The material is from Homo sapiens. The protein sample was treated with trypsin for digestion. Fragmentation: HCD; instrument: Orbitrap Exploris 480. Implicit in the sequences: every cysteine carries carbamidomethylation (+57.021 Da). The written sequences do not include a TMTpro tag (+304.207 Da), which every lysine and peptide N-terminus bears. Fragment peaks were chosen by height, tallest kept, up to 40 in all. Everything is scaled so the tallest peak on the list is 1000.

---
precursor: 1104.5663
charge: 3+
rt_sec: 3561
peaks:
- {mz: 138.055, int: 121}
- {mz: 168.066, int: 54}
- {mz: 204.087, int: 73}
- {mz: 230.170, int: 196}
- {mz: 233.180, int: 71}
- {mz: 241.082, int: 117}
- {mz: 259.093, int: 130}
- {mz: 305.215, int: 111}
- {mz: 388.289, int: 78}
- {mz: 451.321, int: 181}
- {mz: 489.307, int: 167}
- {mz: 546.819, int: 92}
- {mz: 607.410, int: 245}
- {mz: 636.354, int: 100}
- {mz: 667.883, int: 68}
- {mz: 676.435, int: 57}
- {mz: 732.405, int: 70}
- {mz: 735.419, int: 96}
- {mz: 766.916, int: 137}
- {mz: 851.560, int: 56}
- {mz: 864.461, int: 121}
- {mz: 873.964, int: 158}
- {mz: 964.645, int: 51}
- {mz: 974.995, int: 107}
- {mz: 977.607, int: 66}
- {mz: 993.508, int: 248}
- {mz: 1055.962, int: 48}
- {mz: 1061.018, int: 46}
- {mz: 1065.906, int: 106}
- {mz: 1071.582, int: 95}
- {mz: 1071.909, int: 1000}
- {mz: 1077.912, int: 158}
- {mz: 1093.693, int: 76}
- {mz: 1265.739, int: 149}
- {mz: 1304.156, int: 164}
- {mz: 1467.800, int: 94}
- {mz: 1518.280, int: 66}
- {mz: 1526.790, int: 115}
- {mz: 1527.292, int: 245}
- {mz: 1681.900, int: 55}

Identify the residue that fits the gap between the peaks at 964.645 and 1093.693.
The distance between the peaks is 129.048, which fits the residue mass of glutamate (E), 129.043.

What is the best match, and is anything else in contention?
NKLEGDSDVDS(ph)ELEDRVDGVK
Posterior probability: 99%

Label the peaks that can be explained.
y1 +K = 451.321, y3 +GV = 607.410, y6 +RVD = 977.607, y6^2 = 489.307, y7^2 +D = 546.819, y9^2 +LE = 667.883, y10^2 +E = 732.405, b2 +NK = 851.560, b3 +L = 964.645, b4 +E = 1093.693, b6 +GD = 1265.739, b8 +SD = 1467.800, b10 +VD = 1681.900, y11-98^2 = 766.916, y13-98^2 = 873.964, y15-98^2 = 974.995, y17-98^2 = 1061.018, b18-98^2 = 1304.156, parent-98^3 = 1071.909, intact tag = 305.215

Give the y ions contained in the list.
y1, y3, y6, y7, y9 and y10.

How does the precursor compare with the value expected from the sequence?
The expected m/z is 1104.5657, making the error +0.6 ppm.